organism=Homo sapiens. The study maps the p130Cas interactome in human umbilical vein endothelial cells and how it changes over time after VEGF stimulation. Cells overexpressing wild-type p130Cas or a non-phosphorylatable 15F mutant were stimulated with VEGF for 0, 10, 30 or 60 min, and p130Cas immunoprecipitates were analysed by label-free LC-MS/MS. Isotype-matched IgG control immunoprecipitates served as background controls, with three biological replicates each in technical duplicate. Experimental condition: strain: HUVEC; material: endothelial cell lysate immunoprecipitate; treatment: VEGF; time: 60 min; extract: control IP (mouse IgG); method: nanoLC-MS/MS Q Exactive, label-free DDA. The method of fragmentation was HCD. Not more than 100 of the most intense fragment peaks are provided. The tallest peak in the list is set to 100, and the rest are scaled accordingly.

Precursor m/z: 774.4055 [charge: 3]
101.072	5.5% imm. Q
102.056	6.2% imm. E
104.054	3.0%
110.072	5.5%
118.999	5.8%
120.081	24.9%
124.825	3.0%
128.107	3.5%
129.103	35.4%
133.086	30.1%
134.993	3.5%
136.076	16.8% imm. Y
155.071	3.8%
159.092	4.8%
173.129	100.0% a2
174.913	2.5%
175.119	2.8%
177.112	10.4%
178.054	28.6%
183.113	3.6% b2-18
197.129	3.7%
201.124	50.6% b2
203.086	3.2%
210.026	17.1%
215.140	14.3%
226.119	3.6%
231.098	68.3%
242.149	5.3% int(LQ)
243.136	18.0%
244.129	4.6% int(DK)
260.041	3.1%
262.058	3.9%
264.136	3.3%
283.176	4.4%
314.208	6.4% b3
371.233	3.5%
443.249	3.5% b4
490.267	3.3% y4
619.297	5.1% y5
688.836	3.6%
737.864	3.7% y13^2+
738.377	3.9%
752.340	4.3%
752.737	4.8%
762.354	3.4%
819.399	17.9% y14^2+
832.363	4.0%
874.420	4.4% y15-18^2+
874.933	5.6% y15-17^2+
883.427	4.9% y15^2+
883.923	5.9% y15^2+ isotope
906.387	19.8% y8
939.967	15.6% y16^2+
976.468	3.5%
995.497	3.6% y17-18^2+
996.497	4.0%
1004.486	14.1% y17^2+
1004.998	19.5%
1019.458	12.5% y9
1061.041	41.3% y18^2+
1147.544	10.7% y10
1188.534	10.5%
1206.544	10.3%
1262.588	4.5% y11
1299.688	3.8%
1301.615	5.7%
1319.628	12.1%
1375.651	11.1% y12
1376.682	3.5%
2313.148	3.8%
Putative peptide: TVLELQYVLDKLGDDEVRTD
How sure: 0.99
Elemental formula: C101H165N25O37
Calculated mass: 2320.1798 Da
Share of listed intensity explained: 48%
Cleavages seen: 13 of 19
Taxon: Homo sapiens
Measured neutral mass: 2320.195 Da
Order not shown by the fragments: T1-V2, G13-D15, V17-D20